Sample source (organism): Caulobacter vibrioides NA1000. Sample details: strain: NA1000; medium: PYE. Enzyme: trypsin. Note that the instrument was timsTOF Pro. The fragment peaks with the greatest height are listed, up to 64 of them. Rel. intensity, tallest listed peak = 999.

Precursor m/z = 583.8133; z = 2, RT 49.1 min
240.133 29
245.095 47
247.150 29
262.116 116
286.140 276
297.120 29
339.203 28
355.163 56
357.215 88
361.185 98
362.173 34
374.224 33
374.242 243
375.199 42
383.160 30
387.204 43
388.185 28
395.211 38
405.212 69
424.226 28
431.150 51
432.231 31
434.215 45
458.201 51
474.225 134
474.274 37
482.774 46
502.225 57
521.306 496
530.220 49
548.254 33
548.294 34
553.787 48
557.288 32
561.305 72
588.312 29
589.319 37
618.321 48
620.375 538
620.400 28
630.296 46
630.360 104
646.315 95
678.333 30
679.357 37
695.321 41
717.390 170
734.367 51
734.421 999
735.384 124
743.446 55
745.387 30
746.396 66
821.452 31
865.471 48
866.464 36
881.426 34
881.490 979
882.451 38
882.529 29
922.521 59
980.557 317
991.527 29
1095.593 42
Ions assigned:
m/z 374.242: y3 +NLK
m/z 521.306: y4 +F
m/z 620.375: y5 +V
m/z 734.421: y6 +N
m/z 881.490: y7 +F
m/z 980.557: y8 +V
m/z 1095.593: y9 +D
m/z 548.294: y9++
m/z 286.140: b3 +ADV
m/z 646.315: b6 +FNV
m/z 357.215: y3-NH3
m/z 717.390: y6-NH3
m/z 530.220: b5-NH3
m/z 618.321: a6
m/z 361.185: internal VFN
m/z 362.173: internal DVF
m/z 474.274: internal VFNL
Hits: {"ADVFNVFNLK": "99%"}
Formula: C55H83N13O15 | Error: -1.0 ppm | Explained intensity: 67% | Backbone bonds with an ion: 7 of 9 | Protein match: OAR protein (CCNA_00974, A0A0H3C6X0) | Location: 1006-1015 | Observed mass: 1165.612 Da | Order not fixed by the main ion series: N8-K10